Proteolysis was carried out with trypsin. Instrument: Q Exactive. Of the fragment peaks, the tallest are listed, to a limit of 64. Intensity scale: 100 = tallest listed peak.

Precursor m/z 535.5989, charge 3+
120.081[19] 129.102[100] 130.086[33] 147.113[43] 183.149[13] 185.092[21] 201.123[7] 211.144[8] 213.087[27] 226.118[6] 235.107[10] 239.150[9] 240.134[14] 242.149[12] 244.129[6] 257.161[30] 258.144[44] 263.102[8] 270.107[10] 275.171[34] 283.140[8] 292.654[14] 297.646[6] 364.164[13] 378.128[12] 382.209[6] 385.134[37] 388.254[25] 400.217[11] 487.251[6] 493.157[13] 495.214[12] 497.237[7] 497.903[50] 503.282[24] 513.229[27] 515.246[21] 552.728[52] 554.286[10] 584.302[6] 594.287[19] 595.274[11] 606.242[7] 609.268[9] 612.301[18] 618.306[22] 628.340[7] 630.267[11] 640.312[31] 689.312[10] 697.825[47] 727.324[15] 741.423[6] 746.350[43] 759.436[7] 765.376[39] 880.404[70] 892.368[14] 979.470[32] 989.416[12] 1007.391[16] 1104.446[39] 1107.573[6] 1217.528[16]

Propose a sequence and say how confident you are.
IPDGDKVDFDDIQK (almost certain, 99%)

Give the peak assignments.
147.113 y1; 275.171 y2; 388.254 y3; 503.282 y4; 618.306 y5; 765.376 y6; 880.404 y7; 979.470 y8; 1107.573 y9; 554.286 y9++; 640.312 y11++; 697.825 y12++; 746.350 y13++; 497.903 y13+++; 211.144 b2; 1217.528 b11; 609.268 b11++; 129.102 y1-H2O; 130.086 y1-NH3; 257.161 y2-H2O; 258.144 y2-NH3; 689.312 y12-NH3++; 183.149 a2; 185.092 PD-CO internal; 213.087 PD internal; 235.107 DF-CO internal; 242.149 IQ internal; 244.129 DK internal; 263.102 DF internal; 270.107 PDG internal; 378.128 DFD internal; 385.134 PDGD internal; 400.217 GDKV internal; 493.157 DFDD internal; 513.229 PDGDK internal; 612.301 PDGDKV internal; 120.081 Imm-F